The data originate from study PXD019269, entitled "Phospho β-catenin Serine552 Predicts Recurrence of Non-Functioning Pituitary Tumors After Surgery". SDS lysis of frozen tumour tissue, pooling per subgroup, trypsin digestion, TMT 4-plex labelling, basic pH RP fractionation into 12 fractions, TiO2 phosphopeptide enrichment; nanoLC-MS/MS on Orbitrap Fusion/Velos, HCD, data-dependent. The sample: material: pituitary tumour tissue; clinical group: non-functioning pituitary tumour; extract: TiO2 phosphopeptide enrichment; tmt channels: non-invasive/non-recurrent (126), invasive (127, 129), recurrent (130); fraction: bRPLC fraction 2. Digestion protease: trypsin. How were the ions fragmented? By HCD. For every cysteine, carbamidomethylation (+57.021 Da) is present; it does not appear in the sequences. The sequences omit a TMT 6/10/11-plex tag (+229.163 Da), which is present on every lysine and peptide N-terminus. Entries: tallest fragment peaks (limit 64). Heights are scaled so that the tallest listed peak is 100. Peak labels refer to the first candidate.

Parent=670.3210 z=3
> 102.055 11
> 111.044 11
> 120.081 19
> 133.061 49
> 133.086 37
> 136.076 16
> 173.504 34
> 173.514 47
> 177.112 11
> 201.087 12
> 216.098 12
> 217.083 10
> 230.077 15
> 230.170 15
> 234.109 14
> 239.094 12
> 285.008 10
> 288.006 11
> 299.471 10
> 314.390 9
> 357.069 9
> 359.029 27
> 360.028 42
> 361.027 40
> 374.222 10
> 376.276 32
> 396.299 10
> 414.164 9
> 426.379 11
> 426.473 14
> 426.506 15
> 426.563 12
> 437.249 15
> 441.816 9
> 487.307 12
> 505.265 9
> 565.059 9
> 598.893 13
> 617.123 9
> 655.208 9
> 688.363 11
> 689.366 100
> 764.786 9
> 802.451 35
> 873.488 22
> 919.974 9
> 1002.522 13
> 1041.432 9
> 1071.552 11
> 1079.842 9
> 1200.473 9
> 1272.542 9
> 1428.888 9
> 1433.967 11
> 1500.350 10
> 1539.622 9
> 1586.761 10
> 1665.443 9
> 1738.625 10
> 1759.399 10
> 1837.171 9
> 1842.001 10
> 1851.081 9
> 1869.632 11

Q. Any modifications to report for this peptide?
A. No.

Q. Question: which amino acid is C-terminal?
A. Asparagine [N].

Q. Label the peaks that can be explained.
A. 102.055 = Imm-E; 133.061 = y1; 216.098 = y2-H2O; 217.083 = y2-NH3; 230.170 = whole tag; 234.109 = y2; 374.222 = b2; 487.307 = b3; 689.366 = b5; 802.451 = b6; 873.488 = b7; 1002.522 = b8; 1071.552 = b9-H2O

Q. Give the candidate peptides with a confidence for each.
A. SGLSDLAESLTNDNETN [very high, 99%]

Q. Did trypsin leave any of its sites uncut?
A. None.

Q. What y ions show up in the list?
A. y1 and y2.

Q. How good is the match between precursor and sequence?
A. Compared with the calculated m/z (670.3218), the error amounts to -1.2 ppm.